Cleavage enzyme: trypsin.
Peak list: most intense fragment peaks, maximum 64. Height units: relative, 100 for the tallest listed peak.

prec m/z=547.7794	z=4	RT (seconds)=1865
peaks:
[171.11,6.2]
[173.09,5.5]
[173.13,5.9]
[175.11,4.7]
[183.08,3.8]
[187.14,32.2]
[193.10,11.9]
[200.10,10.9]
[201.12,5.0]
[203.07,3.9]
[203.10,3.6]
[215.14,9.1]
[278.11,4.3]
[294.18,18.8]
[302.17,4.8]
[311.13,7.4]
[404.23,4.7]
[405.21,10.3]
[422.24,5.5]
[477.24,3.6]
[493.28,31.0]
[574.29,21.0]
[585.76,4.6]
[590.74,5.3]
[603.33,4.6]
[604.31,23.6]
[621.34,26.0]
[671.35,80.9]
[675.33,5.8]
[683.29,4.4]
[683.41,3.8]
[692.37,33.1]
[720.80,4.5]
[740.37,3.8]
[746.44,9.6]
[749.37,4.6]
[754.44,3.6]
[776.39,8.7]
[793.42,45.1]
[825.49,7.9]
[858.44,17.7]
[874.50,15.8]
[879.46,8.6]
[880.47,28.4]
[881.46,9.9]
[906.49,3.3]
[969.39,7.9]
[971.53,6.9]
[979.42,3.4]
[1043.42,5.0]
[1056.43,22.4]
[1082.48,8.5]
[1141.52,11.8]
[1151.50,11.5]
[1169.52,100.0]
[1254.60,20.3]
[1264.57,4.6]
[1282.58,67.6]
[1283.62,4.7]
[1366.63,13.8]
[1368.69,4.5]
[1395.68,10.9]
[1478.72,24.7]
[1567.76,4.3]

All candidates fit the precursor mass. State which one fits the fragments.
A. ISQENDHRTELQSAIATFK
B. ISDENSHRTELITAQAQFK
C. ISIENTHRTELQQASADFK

Best fit: B

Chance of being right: 99%
What each peak is:
294.18,y2+
422.24,y3+
493.28,y4+
621.34,y5+
692.37,y6+
793.42,y7+
906.49,y8+
201.12,b2+
1169.52,b10+
1395.68,b12+
1567.76,b14+
404.23,y3-H2O+
405.21,y3-NH3+
604.31,y5-NH3+
776.39,y7-NH3+
1151.50,b10-H2O+
1478.72,b13-H2O+
173.13,a2+
1141.52,a10+
173.09,internal-TA
187.14,internal-IT-CO
200.10,internal-AQ
203.07,internal-SD
215.14,internal-IT